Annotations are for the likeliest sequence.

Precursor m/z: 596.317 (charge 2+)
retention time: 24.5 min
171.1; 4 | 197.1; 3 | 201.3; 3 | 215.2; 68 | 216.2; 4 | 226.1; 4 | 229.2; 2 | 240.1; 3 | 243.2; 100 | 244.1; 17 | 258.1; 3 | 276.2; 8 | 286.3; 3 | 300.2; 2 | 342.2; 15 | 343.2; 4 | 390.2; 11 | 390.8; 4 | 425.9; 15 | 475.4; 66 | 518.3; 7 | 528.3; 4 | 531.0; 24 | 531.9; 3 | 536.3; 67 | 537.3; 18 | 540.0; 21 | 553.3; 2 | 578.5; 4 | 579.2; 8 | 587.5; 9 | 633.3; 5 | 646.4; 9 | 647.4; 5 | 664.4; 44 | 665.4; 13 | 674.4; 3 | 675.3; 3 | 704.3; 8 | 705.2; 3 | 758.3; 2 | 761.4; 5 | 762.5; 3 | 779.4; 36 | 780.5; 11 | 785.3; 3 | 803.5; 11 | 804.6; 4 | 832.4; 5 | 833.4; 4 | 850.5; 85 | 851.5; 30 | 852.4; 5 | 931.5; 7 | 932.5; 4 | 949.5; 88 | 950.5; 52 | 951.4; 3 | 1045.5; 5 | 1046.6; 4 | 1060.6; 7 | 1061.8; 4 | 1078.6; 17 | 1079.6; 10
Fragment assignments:
ion	m/z
b2	243.2
y8	949.5
y7	850.5
a2	215.2
y4	536.3
y8^2	475.4
y8 M+1	950.5
y5	664.4
y6	779.4
y7 M+1	851.5
y9-H2O^2	531.0
y9^2	540.0
y4 M+1	537.3
y9	1078.6
y7^2	425.9
b3	342.2
y5 M+1	665.4
y6 M+1	780.5
y6^2	390.2
y9 M+1	1079.6
p-H2O^2	587.5
y5-H2O	646.4
y2	276.2
y8-H2O	931.5
y4-H2O	518.3
y9-H2O	1060.6
y7-H2O	832.4
y6-H2O	761.4
b9	1045.5
b5	528.3
b9 M+1	1046.6
y9-H2O M+1	1061.8
y2-H2O	258.1
ID: LEVADKPYEK
Conf.: 0.99
Calculated mass: 1190.6183 Da
Intensity explained: 86%
Neutral mass: 1190.619 Da
Order taken from the database: P7-Y8

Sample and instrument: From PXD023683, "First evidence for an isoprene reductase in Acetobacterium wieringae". Sample conditions: organism: enrichment culture (Acetobacterium wieringae and Comamonas sp.); material: cells; medium: H2/bicarbonate minimal medium; treatment: no isoprene; time: 10 days. The digesting enzyme was trypsin. Fragment spectra were generated by HCD and measured on Orbitrap Fusion Lumos. Fragment tolerance: 0.5 m/z.